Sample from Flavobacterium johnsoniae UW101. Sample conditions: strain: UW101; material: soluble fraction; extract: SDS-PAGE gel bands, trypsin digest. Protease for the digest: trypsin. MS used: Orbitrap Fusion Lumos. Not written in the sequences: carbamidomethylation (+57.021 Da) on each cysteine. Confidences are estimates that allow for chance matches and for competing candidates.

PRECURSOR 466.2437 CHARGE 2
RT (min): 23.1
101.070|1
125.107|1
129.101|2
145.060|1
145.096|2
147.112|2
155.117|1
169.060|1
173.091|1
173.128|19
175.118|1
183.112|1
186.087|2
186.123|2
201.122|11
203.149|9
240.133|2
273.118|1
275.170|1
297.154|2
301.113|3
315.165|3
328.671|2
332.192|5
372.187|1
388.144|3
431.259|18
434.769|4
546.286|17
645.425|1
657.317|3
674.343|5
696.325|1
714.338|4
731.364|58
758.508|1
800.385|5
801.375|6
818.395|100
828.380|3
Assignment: ISGQDVER[+28.0313]
Estimated confidence: 0.90
Competing matches: none in contention
Modifications: dimethylation on R8
Theoretical neutral mass: 930.4771 Da
Bond coverage: 7 of 7
Species: Flavobacterium johnsoniae
Stretches of unproven order: none
Fragment assignments: y7+ 818.395, y6+ 731.364, a2+ 173.128, y3+ 431.259, y4+ 546.286, b2+ 201.122, y1+ 203.149, y7-NH3+ 801.375, y7-H2O+ 800.385, y5+ 674.343, y2+ 332.192, y6-NH3+ 714.338, y5-NH3+ 657.317, internal-SGQD 388.144, internal-GQD 301.113, y2-NH3+ 315.165, y5-H2O++ 328.671, b3-H2O+ 240.133, internal-GQ 186.087, y1-NH3+ 186.123, internal-SGQ 273.118, Imm-Q 101.070, b2-H2O+ 183.112, internal-SG 145.060